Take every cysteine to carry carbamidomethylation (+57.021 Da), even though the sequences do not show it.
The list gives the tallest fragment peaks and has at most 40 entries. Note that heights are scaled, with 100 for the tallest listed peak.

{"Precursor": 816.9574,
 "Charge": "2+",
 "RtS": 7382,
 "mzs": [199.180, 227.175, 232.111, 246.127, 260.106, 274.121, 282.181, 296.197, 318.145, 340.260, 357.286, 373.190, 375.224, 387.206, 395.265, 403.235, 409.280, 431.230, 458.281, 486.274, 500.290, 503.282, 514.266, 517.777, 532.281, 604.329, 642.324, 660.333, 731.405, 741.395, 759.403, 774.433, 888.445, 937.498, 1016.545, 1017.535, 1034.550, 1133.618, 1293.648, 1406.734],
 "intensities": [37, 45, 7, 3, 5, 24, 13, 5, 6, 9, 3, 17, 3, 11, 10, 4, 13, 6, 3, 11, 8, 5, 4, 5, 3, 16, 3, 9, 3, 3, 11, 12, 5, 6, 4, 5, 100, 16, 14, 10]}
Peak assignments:
199.18  a2
227.18  b2
232.11  internal CV-CO
246.13  internal IC-CO
260.11  internal CV
274.12  internal IC
318.15  internal PYG
340.26  b3
373.19  internal ICV
375.22  y3
387.21  internal IIC
431.23  internal PYGI
486.27  internal IICV
500.29  b4
503.28  y4
517.78  y9++
604.33  y5
660.33  internal PYGITQ
774.43  y7
937.50  y8
1016.55  y9-H2O
1034.55  y9
1133.62  y10
1293.65  y11
1406.73  y12
Putative peptide: IIICVPYGITQVEK
Certainty: confident
Runners-up: n/a
PTMs: only the fixed ones; Formula: C75H125N17O21S; Calculated monoisotopic mass: 1631.8957 Da; Matched intensity: 82%; Protein's organism: Bdellovibrio bacteriovorus; Measured neutral mass: 1631.900 Da

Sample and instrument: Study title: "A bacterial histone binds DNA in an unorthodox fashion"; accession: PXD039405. Experimental condition: organism: Bdellovibrio bacteriovorus; material: cells; extract: whole cell extract; method: Q Exactive, HCD, 120 min gradient. Protease for the digest: trypsin. MS/MS fragmentation: HCD.